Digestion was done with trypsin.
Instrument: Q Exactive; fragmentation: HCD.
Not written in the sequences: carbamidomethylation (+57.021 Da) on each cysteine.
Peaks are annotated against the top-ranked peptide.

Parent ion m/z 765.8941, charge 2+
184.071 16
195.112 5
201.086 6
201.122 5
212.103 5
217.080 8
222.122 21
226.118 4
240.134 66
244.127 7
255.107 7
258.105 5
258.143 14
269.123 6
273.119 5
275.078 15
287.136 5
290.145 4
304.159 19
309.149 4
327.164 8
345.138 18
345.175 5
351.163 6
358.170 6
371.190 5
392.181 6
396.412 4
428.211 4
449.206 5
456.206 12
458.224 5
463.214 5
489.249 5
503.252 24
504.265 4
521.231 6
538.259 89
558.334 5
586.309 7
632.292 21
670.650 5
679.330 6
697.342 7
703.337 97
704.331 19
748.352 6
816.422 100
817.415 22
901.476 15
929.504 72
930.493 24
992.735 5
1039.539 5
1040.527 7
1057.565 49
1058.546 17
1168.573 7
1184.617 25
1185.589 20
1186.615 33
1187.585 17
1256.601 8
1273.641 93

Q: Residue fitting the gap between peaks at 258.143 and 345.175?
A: The spacing of 87.032 matches serine (S), whose residue mass is 87.032.

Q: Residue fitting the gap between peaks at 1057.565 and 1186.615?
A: Spacing 129.050 -> glutamate (E), residue mass 129.043.

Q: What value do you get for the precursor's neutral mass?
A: The calculation (m/z − 1.00728) × 2 returns 1529.774 Da.

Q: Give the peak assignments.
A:
y2 +DR 290.145
y4 +NV 503.252
y5 +E 632.292
y6 +A 703.337
y7 +I 816.422
y8 +L 929.504
y9 +Q 1057.565
y10 +E 1186.615
y11 +S 1273.641
b2 +EK 258.143
b3 +S 345.175
y2-17 273.119
y9-18 1039.539
y9-17 1040.527
y11-17 1256.601
b2-18 240.134
b3-18 327.164
b4-18 456.206
b6-18 697.342
int(AE) 201.086
int(SE) 217.080
int(SEQ) 345.138
int(EQL) 371.190
int(IAEN) 428.211
int(SEQL) 458.224

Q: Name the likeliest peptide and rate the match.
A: EKSEQLIAENVDR
Reliability: firm